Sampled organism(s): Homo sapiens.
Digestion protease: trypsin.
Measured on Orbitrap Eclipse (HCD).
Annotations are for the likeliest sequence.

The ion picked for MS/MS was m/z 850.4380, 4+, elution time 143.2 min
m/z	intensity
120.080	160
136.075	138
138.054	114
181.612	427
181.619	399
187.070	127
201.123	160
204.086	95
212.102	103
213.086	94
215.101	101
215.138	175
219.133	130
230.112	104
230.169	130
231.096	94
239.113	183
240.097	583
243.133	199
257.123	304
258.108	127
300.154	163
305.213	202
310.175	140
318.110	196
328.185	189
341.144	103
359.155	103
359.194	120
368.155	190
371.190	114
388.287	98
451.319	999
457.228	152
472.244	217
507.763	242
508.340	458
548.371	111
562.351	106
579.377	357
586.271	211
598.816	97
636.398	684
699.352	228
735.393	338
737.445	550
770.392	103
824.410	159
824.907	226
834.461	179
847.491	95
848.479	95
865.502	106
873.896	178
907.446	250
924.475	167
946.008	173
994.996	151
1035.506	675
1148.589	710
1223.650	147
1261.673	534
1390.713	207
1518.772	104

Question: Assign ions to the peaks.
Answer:
ion	m/z
y1	451.319
b10	1148.589
y3	636.398
b9	1035.506
internal EQ-18	240.097
y4	737.445
b11	1261.673
y2	579.377
internal QQ	257.123
b8	907.446
b6	699.352
b5	586.271
b12	1390.713
whole tag	305.213
internal IE	243.133
internal MGE	318.110
b3	328.185
internal TI	215.138
internal GEI	300.154
internal VT	201.123
b4	457.228
y8	1223.650
b3-18	310.175
internal GE	187.070
internal EQ	258.108
internal IEQ	371.190
y5	865.502
y2-17	562.351
internal QT	230.112
b13	1518.772
internal TEQ	359.155
internal QT-18	212.102
b7	770.392
internal TEQ-18	341.144
b2	215.101
y5-18	847.491
y5-17	848.479
internal TE	231.096
internal TE-18	213.086

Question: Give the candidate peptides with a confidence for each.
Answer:
  [+42.0106]-ATIEEIAHQIIEQQMGEIVTEQQTGQK[+304.2071] (confidence 99%)

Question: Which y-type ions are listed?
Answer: y1, y2, y3, y4, y5 and y8.

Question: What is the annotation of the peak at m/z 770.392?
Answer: The identity of the m/z 770.392 peak is b7: the first 7 residues (ATIEEIA), charge 1+.